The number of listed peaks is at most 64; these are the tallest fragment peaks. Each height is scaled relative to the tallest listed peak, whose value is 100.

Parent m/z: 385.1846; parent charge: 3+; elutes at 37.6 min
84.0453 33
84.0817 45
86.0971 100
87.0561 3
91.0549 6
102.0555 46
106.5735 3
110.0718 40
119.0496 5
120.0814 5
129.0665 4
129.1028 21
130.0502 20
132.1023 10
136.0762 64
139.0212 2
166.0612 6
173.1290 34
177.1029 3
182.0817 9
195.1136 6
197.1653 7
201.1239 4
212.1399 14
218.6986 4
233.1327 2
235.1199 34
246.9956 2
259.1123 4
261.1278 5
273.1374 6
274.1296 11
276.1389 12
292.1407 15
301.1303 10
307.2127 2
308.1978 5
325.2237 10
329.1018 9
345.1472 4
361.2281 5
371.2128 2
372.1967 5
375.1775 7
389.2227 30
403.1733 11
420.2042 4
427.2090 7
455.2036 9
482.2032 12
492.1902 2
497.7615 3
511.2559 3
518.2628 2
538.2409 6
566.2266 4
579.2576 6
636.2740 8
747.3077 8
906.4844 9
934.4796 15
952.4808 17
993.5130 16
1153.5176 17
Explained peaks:
y1+: 182.0817
y2+: 345.1472
y3+: 482.2032
y4+: 579.2576
y5+: 636.2740
b2+: 276.1389
b3+: 389.2227
b3++: 195.1136
b4+: 518.2628
y6-H2O+: 747.3077
b2-CH4SO+: 212.1399
b2-NH3+: 259.1123
b3-CH4SO+: 325.2237
b3-H2O+: 371.2128
b3-NH3+: 372.1967
a3+: 361.2281
int. GPH: 292.1407
int. GPHY: 455.2036
Imm-E-H2O: 84.0453
Imm-K-NH3: 84.0817
Imm-L/I: 86.0971
Imm-E: 102.0555
Imm-H: 110.0718
Imm-Y: 136.0762
Match: KM[Oxidation]LEGPHYY [very strong, 99%]
Mods: oxidation on M2 | Backbone bonds with an ion: 7 of 8 | From protein: Sortilin (SORT1, Q99523) | Residues: 517-525 | Order not fixed by the main ion series: K1-M2

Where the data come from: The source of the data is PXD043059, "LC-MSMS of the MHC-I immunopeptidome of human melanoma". Source organism: Homo sapiens. Sample details: extract: MHC class I immunoprecipitated peptides. No digest: the peptides were measured without adding a protease. Instrument: orbitrap.